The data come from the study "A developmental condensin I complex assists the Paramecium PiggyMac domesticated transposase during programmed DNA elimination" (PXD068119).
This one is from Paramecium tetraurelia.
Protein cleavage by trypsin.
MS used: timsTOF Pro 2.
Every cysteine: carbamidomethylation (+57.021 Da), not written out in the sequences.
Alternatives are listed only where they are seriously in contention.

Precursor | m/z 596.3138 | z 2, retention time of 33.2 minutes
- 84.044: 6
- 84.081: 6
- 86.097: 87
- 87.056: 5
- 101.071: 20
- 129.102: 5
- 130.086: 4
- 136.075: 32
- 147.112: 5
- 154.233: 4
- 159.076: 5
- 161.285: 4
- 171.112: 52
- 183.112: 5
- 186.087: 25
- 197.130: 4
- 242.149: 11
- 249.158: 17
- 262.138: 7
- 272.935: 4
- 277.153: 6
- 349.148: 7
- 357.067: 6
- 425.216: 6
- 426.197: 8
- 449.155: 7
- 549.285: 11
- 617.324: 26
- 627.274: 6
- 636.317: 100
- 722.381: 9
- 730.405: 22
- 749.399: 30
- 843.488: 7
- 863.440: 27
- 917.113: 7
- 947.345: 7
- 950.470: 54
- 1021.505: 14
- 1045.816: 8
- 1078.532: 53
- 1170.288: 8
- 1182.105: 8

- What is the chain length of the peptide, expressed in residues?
  12 residues long.

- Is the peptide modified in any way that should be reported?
  No modifications to list.

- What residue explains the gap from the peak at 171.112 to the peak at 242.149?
  The gap comes to 71.037. The residue that fits is alanine (A), residue mass 71.037.

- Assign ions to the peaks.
  imm K-NH3 84.08; imm L/I 86.10; imm N 87.06; y1-H2O 129.10; y1-NH3 130.09; y1 147.11; AS internal 159.08; b2 171.11; b3 242.15; y2 262.14; b5-H2O 425.22; b5-NH3 426.20; y5 549.29; y6 636.32; y7 749.40; y8 863.44; y9 950.47; y10 1021.51; y11 1078.53

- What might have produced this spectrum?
  LGASNLSSSIDK [99%]